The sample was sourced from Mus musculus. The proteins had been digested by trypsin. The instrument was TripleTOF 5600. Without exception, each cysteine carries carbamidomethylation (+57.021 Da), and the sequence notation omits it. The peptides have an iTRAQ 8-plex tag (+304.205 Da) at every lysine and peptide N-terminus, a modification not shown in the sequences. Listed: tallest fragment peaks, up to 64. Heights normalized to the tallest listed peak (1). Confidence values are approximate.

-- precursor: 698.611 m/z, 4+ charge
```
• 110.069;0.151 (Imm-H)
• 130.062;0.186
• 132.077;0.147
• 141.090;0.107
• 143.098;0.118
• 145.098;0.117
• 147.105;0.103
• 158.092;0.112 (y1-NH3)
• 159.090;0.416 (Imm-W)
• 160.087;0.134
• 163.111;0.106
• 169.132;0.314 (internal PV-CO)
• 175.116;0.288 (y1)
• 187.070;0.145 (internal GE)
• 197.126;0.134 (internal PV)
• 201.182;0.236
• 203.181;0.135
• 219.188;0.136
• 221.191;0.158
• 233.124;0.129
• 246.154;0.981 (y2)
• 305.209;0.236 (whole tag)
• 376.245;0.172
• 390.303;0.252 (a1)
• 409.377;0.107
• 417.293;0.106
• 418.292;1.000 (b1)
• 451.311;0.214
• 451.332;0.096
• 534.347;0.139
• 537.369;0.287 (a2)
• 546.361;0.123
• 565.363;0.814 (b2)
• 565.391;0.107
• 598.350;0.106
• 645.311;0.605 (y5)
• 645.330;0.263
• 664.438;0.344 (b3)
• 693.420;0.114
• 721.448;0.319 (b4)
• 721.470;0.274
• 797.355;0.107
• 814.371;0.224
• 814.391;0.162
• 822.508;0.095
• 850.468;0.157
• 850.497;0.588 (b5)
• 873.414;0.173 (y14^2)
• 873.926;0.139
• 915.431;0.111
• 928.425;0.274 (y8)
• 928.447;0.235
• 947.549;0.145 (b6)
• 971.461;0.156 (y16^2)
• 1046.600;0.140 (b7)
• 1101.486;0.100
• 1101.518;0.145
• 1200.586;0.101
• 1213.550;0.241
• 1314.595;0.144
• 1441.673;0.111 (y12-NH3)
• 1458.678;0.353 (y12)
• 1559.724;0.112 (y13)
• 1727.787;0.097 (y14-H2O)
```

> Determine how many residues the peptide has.
21 residues.

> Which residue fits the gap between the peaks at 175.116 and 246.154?
Measured gap 71.038 versus residue mass 71.037: a match to alanine (A).

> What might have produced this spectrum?
LFVGEPVWTPYNRPADHFDAR
Est. probability: 99%

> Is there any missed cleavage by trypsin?
It has none.

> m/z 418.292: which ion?
m/z 418.292 represents b1, namely the first residue (L), charge 1+.

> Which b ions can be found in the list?
b1, b2, b3, b4, b5, b6 and b7.